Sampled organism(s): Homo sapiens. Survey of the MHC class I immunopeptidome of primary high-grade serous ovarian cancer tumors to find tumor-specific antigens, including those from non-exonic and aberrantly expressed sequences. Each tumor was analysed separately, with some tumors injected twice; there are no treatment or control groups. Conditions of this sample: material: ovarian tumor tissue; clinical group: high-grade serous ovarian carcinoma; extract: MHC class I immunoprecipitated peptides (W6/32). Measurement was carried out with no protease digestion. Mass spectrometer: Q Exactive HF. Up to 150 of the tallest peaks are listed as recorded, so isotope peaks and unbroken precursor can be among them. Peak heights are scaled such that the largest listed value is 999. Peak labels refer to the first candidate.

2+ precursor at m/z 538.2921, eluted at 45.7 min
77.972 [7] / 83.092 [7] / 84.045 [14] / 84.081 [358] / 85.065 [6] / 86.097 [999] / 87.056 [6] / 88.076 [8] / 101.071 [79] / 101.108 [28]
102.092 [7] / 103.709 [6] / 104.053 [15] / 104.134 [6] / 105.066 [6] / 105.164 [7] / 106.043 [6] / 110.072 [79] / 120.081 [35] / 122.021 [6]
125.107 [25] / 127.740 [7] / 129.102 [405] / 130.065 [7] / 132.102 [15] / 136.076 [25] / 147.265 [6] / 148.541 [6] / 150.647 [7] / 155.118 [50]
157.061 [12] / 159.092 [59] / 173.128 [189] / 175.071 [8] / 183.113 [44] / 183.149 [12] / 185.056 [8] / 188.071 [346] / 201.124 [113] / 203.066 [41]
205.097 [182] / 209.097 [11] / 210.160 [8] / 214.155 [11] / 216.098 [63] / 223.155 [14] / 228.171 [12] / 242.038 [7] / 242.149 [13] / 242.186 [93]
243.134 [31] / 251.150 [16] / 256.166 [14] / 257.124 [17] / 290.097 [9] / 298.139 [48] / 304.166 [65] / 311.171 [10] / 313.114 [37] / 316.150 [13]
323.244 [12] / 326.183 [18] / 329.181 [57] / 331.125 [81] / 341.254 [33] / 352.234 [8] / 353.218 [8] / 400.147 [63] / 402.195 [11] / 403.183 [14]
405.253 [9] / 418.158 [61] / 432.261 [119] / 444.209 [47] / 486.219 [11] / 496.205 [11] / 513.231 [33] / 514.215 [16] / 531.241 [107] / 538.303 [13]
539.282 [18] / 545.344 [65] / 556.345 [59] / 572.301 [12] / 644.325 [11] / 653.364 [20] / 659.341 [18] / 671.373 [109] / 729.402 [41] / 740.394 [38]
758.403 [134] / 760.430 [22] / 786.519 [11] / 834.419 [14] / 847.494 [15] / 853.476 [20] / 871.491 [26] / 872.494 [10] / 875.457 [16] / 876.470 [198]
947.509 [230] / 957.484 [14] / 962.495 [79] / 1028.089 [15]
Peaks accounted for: y1 +W at 205.097 | y2 +V at 304.166 | y3 +K at 432.261 | y4 +L at 545.344 | y6 +SQ at 760.430 | y7 +D at 875.457 | y8 +S at 962.495 | b2 +LS at 201.124 | b3 +D at 316.150 | b4 +S at 403.183 | b5 +Q at 531.241 | b6 +L at 644.325 | b8 +KV at 871.491 | b2-H2O at 183.113 | b3-H2O at 298.139 | b5-H2O at 513.231 | b5-NH3 at 514.215 | b8-H2O at 853.476 | a2 at 173.128 | internal SD-CO at 175.071 | internal SD-H2O at 185.056 | internal SD at 203.066 | internal QL-CO at 214.155 | internal SQ at 216.098 | internal KV at 228.171 | internal QL at 242.149 | internal LK at 242.186 | internal SDS at 290.097 | internal SQL-H2O at 311.171 | internal DSQ-H2O at 313.114 | internal SQL at 329.181 | internal DSQ at 331.125 | internal LKV at 341.254 | internal SDSQ at 418.158 | internal DSQL at 444.209 | imm. Q-NH3 at 84.045 | imm. K-NH3 at 84.081 | imm. L/I at 86.097 | imm. Q at 101.071 | imm. K at 101.108 | imm. W at 159.092 | b8 isotope at 872.494
Possible peptides:
- LSDSQLKVW 99%
PTMs: none; Theoretical neutral mass: 1074.5710 Da; Precursor error: -1.2 ppm; Intensity explained: 58%; Bonds covered: 8 of 8; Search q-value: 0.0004; From protein: Eukaryotic translation initiation factor 3 subunit K (EIF3K, Q9UBQ5); Species: Homo sapiens; Precursor neutral mass: 1074.570 Da; Residues whose order the peaks leave open: none